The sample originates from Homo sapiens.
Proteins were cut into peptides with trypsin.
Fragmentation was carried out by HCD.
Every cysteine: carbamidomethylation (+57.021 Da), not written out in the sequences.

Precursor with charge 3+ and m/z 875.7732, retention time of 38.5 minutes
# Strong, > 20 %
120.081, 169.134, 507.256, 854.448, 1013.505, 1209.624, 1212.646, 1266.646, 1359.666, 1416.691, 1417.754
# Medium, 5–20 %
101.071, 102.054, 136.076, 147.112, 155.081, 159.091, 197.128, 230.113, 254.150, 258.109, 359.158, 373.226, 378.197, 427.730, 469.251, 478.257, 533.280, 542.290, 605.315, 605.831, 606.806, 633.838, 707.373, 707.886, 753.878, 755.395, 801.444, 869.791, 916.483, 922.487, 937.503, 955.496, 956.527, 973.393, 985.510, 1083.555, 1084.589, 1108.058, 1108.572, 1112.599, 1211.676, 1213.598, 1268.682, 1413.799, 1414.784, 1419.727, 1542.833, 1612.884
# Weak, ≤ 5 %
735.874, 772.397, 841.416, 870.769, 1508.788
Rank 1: [Acetyl]-ANSVRNAVTQEFGPVPDTARYYK 90%
Mods: acetylation on the N-terminus
Formula: C116H177N33O37
Error: -0.2 ppm
Bonds covered: 9 of 22
Protein match: Aconitate hydratase, mitochondrial (ACO2, Q99798)
Protein positions: 629-651
Peak assignments: 101.071 imm. Q | 102.054 imm. E | 120.081 imm. F | 136.076 imm. Y | 147.112 y1 | 155.081 internal-GP | 169.134 internal-PV-CO | 197.128 internal-PV | 230.113 internal-TQ | 254.150 internal-GPV | 258.109 internal-QE | 359.158 internal-TQE | 378.197 b7²⁺ | 427.730 b8²⁺ | 469.251 b9-H2O²⁺ | 478.257 b9²⁺ | 507.256 y8²⁺ | 533.280 b10-H2O²⁺ | 542.290 b10²⁺ | 605.315 y10²⁺ | 606.806 b11²⁺ | 633.838 y11²⁺ | 707.373 y12²⁺ | 854.448 b8 | 937.503 b9-H2O | 955.496 b9 | 1013.505 y8 | 1083.555 b10 | 1209.624 y10 | 1266.646 y11 | 1359.666 b12 | 1416.691 b13